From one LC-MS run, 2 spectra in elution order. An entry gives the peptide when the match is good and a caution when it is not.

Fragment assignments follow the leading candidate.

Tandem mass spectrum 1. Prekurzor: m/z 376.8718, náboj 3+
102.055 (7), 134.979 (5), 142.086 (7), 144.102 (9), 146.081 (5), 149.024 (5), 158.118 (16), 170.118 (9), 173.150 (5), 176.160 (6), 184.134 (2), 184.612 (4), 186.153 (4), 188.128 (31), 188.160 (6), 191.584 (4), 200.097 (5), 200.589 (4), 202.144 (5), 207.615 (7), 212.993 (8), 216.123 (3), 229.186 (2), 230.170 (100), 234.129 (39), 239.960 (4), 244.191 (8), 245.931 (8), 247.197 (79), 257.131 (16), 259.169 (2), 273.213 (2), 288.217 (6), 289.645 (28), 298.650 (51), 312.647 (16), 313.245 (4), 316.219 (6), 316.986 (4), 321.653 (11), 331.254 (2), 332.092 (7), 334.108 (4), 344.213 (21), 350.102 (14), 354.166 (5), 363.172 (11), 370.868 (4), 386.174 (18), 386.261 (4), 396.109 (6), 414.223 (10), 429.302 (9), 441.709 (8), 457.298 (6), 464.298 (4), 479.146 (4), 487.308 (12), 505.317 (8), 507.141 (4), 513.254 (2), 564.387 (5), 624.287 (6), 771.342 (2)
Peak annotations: none
Assignment: no peptide assigned

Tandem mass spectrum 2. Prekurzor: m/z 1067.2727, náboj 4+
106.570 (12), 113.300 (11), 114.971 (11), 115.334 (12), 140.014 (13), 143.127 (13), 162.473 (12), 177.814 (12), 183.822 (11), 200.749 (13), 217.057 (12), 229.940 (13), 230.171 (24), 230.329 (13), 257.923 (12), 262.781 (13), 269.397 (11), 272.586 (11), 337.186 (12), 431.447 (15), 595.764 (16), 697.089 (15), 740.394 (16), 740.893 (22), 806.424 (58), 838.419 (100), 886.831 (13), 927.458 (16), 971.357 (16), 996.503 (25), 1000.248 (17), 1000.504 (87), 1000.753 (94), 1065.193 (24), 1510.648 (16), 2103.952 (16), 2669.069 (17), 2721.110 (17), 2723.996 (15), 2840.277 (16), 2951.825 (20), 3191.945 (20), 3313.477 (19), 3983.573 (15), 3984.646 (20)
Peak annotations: none
Assignment: no reliable match

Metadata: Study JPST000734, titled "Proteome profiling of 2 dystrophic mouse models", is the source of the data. The sample under study is from Mus musculus. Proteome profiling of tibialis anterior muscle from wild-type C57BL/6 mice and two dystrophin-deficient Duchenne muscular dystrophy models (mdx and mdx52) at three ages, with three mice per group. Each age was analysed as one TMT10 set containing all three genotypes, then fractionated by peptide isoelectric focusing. Sample details: strain: C57BL/6 background; material: tibialis anterior muscle; health: mixed: healthy and Duchenne muscular dystrophy models; time: 80 weeks of age; multiplexed genotypes: wild type, mdx, mdx52 (3 mice each); fraction: IEF fraction 72. Digested with trypsin. For these measurements the instrument was Q Exactive and fragmentation was done by HCD.